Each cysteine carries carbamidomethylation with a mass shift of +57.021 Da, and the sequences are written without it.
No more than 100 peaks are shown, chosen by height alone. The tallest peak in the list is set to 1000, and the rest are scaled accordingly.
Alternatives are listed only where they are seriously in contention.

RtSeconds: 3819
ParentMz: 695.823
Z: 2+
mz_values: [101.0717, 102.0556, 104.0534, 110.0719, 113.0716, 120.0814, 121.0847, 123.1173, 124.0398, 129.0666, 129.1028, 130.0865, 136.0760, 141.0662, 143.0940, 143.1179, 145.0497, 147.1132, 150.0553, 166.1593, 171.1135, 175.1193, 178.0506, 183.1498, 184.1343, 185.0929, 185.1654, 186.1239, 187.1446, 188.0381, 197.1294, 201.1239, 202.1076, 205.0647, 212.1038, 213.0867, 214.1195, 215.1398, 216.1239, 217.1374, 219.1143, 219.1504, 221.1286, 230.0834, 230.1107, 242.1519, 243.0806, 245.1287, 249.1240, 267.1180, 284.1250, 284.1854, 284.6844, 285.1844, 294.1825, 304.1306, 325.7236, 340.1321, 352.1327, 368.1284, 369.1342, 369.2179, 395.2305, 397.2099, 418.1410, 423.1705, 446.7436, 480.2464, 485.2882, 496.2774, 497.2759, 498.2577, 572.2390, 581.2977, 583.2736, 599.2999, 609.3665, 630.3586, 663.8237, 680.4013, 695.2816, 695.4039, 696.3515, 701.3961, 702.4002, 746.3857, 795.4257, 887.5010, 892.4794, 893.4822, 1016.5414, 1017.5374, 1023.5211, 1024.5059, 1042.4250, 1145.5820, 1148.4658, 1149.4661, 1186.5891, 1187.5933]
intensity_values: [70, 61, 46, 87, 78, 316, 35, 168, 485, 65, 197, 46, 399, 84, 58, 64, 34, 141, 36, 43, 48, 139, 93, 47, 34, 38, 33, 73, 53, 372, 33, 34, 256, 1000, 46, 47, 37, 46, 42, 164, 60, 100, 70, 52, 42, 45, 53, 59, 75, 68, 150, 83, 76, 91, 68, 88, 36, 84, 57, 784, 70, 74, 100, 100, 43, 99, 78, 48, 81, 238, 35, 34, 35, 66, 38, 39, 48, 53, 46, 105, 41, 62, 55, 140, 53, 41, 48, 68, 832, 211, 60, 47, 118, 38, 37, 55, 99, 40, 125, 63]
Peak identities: y1 +K = 147.11 | y2 +F = 294.18 | y3 +T = 395.23 | y4 +T = 496.28 | y5 +I = 609.37 | y6 +A = 680.40 | y7 +D = 795.43 | y8 +P = 892.48 | y8++ = 446.74 | y9 +M = 1023.52 | y10 +Y = 1186.59 | b2 +GM[Oxidation] = 205.06 | b3 +Y = 368.13 | y1-H2O = 129.10 | y1-NH3 = 130.09 | b2-CH4SO = 141.07 | b3-CH4SO = 304.13 | a3 = 340.13 | prec-CH4SO++ = 663.82 | internal-PD-CO = 185.09 | internal-IT-CO = 187.14 | internal-IT-H2O = 197.13 | internal-PD = 213.09 | internal-IT = 215.14 | internal-TF-CO = 221.13 | internal-TF = 249.12 | internal-PDA = 284.13 | internal-PDAI = 397.21 | internal-PDAIT = 498.26 | imm M = 104.05 | imm F = 120.08 | imm Y = 136.08 | imm F M+1 = 121.08 | b3 M+1 = 369.13 | y4 M+1 = 497.28 | y8 M+1 = 893.48 | y10 M+1 = 1187.59
Putative peptide: GM[Oxidation]YMPDAITTFK
Confidence: 99%
Modified residues: oxidation on M2
Calculated monoisotopic mass: 1389.6309 Da
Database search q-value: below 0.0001
Observed mass: 1389.631 Da
Residues the ladder does not order: G1-M2

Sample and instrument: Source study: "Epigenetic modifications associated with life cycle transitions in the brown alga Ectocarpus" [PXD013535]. The sample derives from Ectocarpus siliculosus. Conditions of this sample: strain: Ec32; material: histones from isolated nuclei; extract: acid-extracted histones, SDS-PAGE gel band, protease digest. Protein cleavage by trypsin. The fragmentation method was HCD, and the measurements were made on Q Exactive HF-X.